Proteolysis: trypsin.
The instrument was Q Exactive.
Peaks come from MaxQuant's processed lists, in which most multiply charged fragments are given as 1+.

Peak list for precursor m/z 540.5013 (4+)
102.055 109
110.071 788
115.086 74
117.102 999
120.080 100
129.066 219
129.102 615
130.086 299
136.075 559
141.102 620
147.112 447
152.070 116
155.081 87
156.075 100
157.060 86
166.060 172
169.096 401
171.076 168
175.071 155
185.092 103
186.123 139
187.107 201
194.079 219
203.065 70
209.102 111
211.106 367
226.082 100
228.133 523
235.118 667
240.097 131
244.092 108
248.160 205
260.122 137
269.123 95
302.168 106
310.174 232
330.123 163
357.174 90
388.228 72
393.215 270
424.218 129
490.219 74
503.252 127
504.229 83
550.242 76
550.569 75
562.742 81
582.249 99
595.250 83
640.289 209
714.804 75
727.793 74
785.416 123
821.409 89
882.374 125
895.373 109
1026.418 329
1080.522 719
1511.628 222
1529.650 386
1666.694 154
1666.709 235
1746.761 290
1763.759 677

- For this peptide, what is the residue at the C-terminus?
  Lysine, symbol K.

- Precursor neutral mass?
  Take the m/z, subtract 1.00728, multiply what remains by 4, and you get 2157.976 Da.

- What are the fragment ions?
  102.055,imm. E
110.071,imm. H
129.102,y(1)-H2O
130.086,y(1)-NH3
136.075,imm. Y
141.102,internal-PA-CO
147.112,y(1)
169.096,internal-PA
175.071,internal-DS-CO
203.065,internal-DS
209.102,internal-HA
211.106,b(2)-NH3
226.082,internal-EN-H2O
228.133,b(2)
235.118,internal-PH
244.092,internal-EN
310.174,y(2)
424.218,y(3)
582.249,y(10)^2+
640.289,y(5)
714.804,y(13)^2+
882.374,y(16)^2+
1026.418,y(9)
1511.628,y(14)-H2O
1529.650,y(14)
1666.709,y(15)
1763.759,y(16)

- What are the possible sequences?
  VQPAPHTGHAHGDVDSENYK
Est. probability: 0.99

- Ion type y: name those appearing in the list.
  y1, y2, y3, y5, y9, y10, y13, y14, y15 and y16.

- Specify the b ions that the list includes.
  b2.